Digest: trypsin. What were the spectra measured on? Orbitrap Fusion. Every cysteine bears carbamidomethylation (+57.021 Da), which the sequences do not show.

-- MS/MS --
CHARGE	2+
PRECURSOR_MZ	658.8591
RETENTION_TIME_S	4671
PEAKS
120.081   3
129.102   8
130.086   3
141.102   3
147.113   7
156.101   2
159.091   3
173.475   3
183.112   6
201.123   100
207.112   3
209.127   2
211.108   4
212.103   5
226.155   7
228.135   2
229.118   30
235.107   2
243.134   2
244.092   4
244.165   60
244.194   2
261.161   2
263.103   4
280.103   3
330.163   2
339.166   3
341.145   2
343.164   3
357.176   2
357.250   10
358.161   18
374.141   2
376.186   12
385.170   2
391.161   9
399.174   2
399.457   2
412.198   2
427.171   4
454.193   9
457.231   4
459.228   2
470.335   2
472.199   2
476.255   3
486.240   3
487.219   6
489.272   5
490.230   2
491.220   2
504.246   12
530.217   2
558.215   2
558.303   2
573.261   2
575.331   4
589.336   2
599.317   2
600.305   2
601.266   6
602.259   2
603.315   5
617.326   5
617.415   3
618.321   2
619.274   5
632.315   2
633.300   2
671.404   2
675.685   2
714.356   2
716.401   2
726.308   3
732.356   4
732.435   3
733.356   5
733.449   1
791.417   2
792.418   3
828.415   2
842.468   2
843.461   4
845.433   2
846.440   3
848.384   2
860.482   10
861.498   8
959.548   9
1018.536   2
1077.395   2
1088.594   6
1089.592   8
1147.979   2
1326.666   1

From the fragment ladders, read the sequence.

The 2+ precursor ion, m/z 658.8591, has neutral mass 1315.704 Da.

The y series is read from the C-terminus and starts from water plus a proton (19.018):
y1 147.113: +128.095 = K
y2 244.165: +97.052 = P
y3 357.250: +113.085 = L/I
y4 470.335: +113.085 = L/I
y6 732.435: +262.100 = maybe D + F, or M + M; order not shown
y7 860.482: +128.047 = Q
y8 959.548: +99.066 = V
y9 1088.594: +129.046 = E
From the final y ion to the whole peptide (MH+): 228.12 = maybe D + L/I, or E + V; order not shown

Reading from the N-terminal end, the b series starts at a proton (1.007):
b2 229.118: +228.111 = maybe D + L/I, or E + V, or M + P; order not shown
b3 358.161: +129.043 = E
b4 457.231: +99.070 = V

These singly charged ions give only part of the sequence: <228.111>EVQ<262.100>LLPK. Mass does not tell L from I, so L stands for either.

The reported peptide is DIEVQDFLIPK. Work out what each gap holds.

228.111: DI, 228.111 by calculation
262.100: DF, 262.095 by calculation
Its calculated mass is 1315.702 Da, and the precursor gives 1315.704.

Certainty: firm
Assigned peaks:
* 147.113 = y1
* 244.165 = y2
* 357.250 = y3
* 470.335 = y4
* 732.435 = y6
* 860.482 = y7
* 959.548 = y8
* 1088.594 = y9
* 229.118 = b2
* 358.161 = b3
* 457.231 = b4
* 129.102 = y1-H2O
* 130.086 = y1-NH3
* 226.155 = y2-H2O
* 842.468 = y7-H2O
* 843.461 = y7-NH3
* 211.108 = b2-H2O
* 201.123 = a2
* 330.163 = a3
* 228.135 = internal VQ
* 235.107 = internal DF-CO
* 243.134 = internal IE
* 244.092 = internal QD
* 261.161 = internal FL
* 263.103 = internal DF
* 339.166 = internal EVQ-H2O
* 343.164 = internal VQD
* 357.176 = internal EVQ
* 376.186 = internal DFL
* 391.161 = internal QDF
* 489.272 = internal DFLI
* 490.230 = internal VQDF
* 504.246 = internal QDFL
* 120.081 = Imm-F